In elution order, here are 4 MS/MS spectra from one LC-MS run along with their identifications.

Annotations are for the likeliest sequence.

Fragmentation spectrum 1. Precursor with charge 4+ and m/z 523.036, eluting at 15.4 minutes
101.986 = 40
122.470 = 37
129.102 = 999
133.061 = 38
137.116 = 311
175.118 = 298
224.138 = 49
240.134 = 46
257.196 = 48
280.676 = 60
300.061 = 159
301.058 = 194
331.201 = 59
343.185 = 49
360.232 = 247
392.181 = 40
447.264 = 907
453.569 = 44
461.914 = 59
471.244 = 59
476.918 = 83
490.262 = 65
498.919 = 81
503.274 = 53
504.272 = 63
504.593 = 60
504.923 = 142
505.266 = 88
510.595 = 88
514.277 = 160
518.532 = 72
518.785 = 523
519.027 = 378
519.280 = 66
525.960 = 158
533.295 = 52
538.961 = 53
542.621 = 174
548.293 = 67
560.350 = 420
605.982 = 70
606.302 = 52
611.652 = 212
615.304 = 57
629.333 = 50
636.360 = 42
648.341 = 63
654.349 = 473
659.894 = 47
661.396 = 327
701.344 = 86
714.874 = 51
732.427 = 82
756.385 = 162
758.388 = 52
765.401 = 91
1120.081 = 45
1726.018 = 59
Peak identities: y(1) +R (175.118), y(3) +GK (360.232), y(4) +S (447.264), y(4)²⁺ (224.138), y(5) +L (560.350), y(5)²⁺ (280.676), y(6) +T (661.396), y(6)²⁺ (331.201), y(7) +A (732.427), y(16)³⁺ (611.652), y(17)³⁺ +K (654.349), b(2) +KK (257.196), b(2)²⁺ (129.102), b(12)²⁺ (714.874), b(12)³⁺ (476.918), b(13)²⁺ +T (765.401), b(13)³⁺ (510.595), b(14)³⁺ +L (548.293), y(12)-H2O²⁺ (636.360), b(13)-H2O²⁺ (756.385), precursor-H2O⁴⁺ (518.532), precursor-NH3⁴⁺ (518.785)
Rank 1: KKEEERKAKDDATLSGKR
How sure: 0.90
Modifications: none | Calculated monoisotopic mass: 2088.1287 Da | Bond coverage: 8 of 17 | Protein match: 28 kDa heat- and acid-stable phosphoprotein (PDAP1, Q13442) | Position in protein: 156-173 | Order not shown by the fragments: E3-D11, G16-K17

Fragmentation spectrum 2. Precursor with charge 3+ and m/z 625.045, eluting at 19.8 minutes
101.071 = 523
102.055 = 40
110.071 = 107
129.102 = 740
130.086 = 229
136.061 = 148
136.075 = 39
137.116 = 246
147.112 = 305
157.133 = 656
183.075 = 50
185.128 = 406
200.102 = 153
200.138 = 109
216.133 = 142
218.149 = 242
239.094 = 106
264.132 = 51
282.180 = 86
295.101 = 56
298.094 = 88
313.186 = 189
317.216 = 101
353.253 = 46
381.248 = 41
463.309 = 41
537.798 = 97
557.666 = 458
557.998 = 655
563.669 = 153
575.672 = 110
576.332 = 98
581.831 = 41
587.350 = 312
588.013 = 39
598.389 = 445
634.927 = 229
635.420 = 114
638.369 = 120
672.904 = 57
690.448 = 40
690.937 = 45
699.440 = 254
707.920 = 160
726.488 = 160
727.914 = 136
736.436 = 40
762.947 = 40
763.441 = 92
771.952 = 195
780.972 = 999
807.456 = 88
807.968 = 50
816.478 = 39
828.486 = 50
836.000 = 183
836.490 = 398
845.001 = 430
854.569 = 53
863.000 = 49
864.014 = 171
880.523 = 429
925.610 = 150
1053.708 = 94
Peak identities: y(1) +K (147.112), y(2) +A (218.149), y(3) +V (317.216), y(6) +PAL (598.389), y(7) +K (726.488), y(8) +K (854.569), y(9) +A (925.610), y(9)²⁺ (463.309), y(10) +K (1053.708), y(12)²⁺ +SK (634.927), y(13)²⁺ +E (699.440), y(14)²⁺ +Y (780.972), y(15)²⁺ +Q (845.001), y(15)³⁺ (563.669), y(16)²⁺ +A (880.523), y(16)³⁺ (587.350), b(2) +LA (185.128), b(3) +Q (313.186), b(11)²⁺ (638.369), b(15)²⁺ (828.486), b(16)²⁺ +A (864.014), y(1)-H2O (129.102), y(1)-NH3 (130.086), y(2)-H2O (200.138), y(13)-H2O²⁺ (690.448), y(13)-NH3²⁺ (690.937), y(15)-H2O²⁺ (836.000), y(15)-NH3²⁺ (836.490), a(2) (157.133), internal-AQ (200.102), internal-SK (216.133), internal-PAL (282.180), internal-PALV (381.248), immonium Q (101.071), immonium E (102.055), immonium Y (136.075)
Rank 1: LAQYESKKAKKPALVAK
How sure: 0.99
Modifications: none | Calculated monoisotopic mass: 1872.1197 Da | Bond coverage: 13 of 16 | Protein match: Elongation factor 1-beta (EEF1B2, P24534) | Position in protein: 123-139 | Order not shown by the fragments: S6-K7, P12-L14

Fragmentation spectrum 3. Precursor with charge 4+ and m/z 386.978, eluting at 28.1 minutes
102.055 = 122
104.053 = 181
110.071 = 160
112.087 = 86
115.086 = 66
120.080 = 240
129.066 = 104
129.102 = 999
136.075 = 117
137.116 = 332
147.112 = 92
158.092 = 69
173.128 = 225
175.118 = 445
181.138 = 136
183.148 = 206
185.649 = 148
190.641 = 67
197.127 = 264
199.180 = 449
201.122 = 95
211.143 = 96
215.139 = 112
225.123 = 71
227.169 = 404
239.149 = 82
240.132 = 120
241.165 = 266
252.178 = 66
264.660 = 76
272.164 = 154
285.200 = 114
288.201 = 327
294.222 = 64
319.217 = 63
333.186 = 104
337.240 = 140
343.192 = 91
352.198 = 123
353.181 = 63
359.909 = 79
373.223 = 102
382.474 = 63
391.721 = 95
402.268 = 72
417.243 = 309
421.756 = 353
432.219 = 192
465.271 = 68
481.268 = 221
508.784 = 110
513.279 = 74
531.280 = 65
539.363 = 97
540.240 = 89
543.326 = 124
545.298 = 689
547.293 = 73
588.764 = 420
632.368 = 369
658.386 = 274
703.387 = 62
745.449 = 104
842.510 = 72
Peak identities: y(1) +R (175.118), y(2) +L (288.201), y(3) +E (417.243), y(5) +SK (632.368), y(6) +L (745.449), y(7) +P (842.510), y(7)²⁺ (421.756), y(8)²⁺ +S (465.271), y(9)²⁺ +S (508.784), b(2) +RK (285.200), b(6) (703.387), b(6)²⁺ (352.198), y(1)-NH3 (158.092), y(4)-NH3²⁺ (264.660), b(3)-H2O²⁺ (190.641), b(6)-H2O²⁺ (343.192), b(7)-H2O²⁺ (391.721), precursor-H2O⁴⁺ (382.474), internal-KIM (373.223), immonium E (102.055), immonium M (104.053), immonium R-NH3 (112.087)
Rank 1: RKIMSSPLSKELR
How sure: 0.98
Modifications: none | Calculated monoisotopic mass: 1543.8868 Da | Bond coverage: 9 of 12 | Order not shown by the fragments: R1-K2, I3-M4, S9-K10

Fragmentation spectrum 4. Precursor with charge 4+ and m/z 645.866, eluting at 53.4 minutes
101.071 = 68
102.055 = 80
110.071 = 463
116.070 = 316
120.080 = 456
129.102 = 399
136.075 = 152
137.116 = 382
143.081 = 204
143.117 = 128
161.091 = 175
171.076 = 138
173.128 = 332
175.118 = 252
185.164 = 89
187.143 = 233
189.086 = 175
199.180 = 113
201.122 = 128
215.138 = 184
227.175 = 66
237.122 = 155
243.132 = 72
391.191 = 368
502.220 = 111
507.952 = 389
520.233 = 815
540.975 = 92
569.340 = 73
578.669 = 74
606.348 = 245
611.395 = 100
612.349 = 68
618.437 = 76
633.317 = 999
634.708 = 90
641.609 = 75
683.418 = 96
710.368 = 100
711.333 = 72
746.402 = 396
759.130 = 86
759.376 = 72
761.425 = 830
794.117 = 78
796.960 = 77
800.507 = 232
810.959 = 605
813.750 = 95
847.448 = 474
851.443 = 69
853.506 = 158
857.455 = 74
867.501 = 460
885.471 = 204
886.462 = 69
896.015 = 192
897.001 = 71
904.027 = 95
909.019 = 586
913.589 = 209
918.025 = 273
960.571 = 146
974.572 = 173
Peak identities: y(1) +R (175.118), y(3) +SE (391.191), y(4) +E (520.233), y(5) +L (633.317), y(6) +L (746.402), y(7) +T (847.448), y(16)²⁺ (885.471), y(21)³⁺ (794.117), b(2) +SI (201.122), b(6) (683.418), b(14)²⁺ (761.425), b(14)³⁺ (507.952), b(15)²⁺ +V (810.959), b(15)³⁺ (540.975), b(16)²⁺ +L (867.501), b(16)³⁺ (578.669), b(17)²⁺ +T (918.025), b(17)³⁺ (612.349), b(18)²⁺ +L (974.572), y(4)-H2O (502.220), b(17)-H2O²⁺ (909.019), a(2) (173.128), precursor-NH3⁴⁺ (641.609), internal-LT-CO (187.143), internal-II-CO (199.180), internal-LT (215.138), internal-II (227.175), internal-LE (243.132), immonium E (102.055)
Rank 1: SIIRNVKGPVREGDVLTLLESER
How sure: 0.99
Modifications: none | Calculated monoisotopic mass: 2579.4395 Da | Bond coverage: 11 of 22 | Protein match: Small ribosomal subunit protein eS28 (RPS28, P62857) | Position in protein: 41-63 | Order not shown by the fragments: S1-I2, I3-V6, G8-D14, S21-E22

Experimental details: The sample derives from Homo sapiens. Protease used: trypsin. Fragmentation type: HCD.